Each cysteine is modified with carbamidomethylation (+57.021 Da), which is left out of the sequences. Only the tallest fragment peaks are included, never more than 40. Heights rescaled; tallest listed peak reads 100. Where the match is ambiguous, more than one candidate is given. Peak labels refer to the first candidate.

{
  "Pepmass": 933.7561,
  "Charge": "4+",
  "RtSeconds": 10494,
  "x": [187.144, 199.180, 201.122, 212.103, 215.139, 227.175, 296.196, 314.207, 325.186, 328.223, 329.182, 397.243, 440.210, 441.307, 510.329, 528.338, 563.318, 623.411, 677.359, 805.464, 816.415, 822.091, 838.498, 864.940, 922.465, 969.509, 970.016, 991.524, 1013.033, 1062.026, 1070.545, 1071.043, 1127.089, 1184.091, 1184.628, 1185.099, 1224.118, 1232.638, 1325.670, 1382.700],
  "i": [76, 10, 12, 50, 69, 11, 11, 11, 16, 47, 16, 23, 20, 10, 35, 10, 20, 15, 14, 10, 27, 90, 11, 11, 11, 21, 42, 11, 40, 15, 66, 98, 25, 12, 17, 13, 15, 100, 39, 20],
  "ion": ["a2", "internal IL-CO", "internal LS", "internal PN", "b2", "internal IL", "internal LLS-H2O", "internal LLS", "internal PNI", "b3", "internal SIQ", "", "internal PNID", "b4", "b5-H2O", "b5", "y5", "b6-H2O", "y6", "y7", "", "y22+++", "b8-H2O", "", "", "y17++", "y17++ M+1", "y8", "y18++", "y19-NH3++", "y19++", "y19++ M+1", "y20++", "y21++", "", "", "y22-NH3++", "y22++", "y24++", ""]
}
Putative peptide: TILLSIQSLLGEPNIDSPLNTHAAELWKNPTAFK (90%)
Elemental formula: C170H271N43O51; Calculated monoisotopic mass: 3730.9934 Da; Matched intensity: 90%; Bond coverage: 15 of 33; Taxon: Homo sapiens

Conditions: The sample was sourced from Homo sapiens. Sample details: material: UPS1 protein standard spike-in; dose: 600 fmol UPS1; method: Q Exactive shotgun LC-MS/MS. The enzyme used for digestion was trypsin. Fragmentation = HCD.